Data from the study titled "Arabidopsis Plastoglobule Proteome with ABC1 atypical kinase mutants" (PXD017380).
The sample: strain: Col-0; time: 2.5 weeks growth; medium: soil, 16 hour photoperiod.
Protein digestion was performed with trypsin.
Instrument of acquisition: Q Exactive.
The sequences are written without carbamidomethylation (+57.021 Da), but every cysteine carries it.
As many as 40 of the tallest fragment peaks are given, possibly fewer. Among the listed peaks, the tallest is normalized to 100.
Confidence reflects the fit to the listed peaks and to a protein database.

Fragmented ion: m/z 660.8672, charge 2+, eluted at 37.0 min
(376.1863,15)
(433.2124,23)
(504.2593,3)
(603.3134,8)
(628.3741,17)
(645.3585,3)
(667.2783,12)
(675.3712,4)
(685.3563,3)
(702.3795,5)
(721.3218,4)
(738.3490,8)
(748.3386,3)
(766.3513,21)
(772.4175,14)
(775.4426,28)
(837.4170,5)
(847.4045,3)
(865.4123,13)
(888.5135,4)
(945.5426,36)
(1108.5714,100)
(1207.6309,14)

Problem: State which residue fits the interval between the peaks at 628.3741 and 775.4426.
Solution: The spacing of 147.0685 matches phenylalanine (F), whose residue mass is 147.0684.

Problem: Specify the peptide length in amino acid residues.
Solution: Number of residues: 12.

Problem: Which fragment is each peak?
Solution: 628.37 y6, 775.44 y7, 888.51 y8, 945.54 y9, 1108.57 y10, 1207.63 y11, 376.19 b3, 433.21 b4

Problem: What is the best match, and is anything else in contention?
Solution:
1. IVM[Dioxidation]GLFGEVVPK, strong

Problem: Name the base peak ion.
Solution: At m/z 1108.5714: y10, corresponding to the last 10 residues (MGLFGEVVPK), charge 1+.

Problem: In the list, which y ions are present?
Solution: y6, y7, y8, y9, y10 and y11.